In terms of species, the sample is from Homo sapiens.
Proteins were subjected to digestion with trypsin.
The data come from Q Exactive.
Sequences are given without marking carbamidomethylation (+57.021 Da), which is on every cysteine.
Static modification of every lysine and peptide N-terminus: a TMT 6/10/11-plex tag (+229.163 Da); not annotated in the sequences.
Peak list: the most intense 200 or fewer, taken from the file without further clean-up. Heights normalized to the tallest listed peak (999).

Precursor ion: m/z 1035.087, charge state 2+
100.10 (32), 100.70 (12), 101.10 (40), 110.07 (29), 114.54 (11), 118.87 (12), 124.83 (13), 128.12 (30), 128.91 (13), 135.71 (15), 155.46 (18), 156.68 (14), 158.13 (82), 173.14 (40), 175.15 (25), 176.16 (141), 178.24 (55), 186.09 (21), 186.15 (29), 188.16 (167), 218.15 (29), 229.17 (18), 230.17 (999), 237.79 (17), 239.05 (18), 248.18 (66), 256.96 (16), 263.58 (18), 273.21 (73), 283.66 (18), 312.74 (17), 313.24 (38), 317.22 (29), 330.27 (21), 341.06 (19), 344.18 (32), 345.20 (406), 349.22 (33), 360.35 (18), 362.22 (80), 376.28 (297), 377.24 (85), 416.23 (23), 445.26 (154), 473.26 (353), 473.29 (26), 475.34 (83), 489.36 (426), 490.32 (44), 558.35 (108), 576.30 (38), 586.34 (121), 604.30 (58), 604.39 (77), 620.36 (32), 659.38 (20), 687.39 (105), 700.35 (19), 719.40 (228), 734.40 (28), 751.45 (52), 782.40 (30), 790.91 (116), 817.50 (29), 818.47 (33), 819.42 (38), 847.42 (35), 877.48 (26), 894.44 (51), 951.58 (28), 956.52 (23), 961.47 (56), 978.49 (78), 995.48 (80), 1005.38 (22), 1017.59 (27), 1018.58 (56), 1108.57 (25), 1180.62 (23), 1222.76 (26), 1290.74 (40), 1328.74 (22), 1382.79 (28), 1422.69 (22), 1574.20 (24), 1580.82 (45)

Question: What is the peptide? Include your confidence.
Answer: DQLTCNKFDLK
Match probability: 0.99

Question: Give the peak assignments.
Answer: cleaved tag 230.17; b_1 345.20; y_1 376.28; a_2 445.26; b_2 473.26; y_2 489.36; a_3 558.35; b_3 586.34; y_3 604.39; internal KFD 620.36; b_4 687.39; internal NKFD 734.40; y_4 751.45; b_9-NH3++ 782.40; b_9++ 790.91; a_5 819.42; b_5 847.42; b_6 961.47; y_6 1222.76; y_7 1382.79; b_9 1580.82

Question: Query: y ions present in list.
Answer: y1, y2, y3, y4, y6 and y7.

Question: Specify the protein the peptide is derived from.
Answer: Complement C3 (C3, P01024), residues 1354 to 1364.

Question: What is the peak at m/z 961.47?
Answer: The signal at m/z 961.47 corresponds to b_6, namely the first 6 residues (DQLTCN), charge 1+.